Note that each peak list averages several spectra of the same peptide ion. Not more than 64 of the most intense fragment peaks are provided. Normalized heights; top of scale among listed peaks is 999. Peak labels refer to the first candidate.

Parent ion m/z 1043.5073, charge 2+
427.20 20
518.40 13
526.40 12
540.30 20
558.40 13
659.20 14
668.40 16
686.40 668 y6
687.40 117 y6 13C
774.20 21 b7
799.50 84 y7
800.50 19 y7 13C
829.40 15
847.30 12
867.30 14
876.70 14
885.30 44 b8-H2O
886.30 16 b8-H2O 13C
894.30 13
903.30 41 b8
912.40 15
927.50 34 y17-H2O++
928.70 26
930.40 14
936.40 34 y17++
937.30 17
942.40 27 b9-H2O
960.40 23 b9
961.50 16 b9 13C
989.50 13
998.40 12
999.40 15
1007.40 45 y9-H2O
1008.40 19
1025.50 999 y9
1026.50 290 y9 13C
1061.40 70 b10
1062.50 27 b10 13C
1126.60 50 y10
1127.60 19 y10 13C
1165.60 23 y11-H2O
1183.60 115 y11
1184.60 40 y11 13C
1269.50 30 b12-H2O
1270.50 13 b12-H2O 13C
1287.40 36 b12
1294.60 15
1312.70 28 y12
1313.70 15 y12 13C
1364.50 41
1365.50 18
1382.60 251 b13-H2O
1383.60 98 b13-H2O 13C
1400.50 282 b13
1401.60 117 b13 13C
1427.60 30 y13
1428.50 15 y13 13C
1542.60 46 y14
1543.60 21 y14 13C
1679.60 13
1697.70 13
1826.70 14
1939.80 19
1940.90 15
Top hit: TITDIDDEGTPEIPAEELK (secure)
Elemental formula: C89H144N20O37
Theoretical neutral mass: 2085.0001 Da
Backbone bonds with an ion: 9 of 18
Protein: L-type lectin-like domain-containing protein C126.08c (SPCC126.08c, O94401)
Residues: 247-265
Residues whose order the peaks leave open: T1-I2, T3-I5, P11-E12, P14-K19

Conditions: The sample was obtained from Schizosaccharomyces pombe. Spectra were acquired by CID fragmentation. Low-resolution MS/MS; allow 0.5 m/z on fragment masses.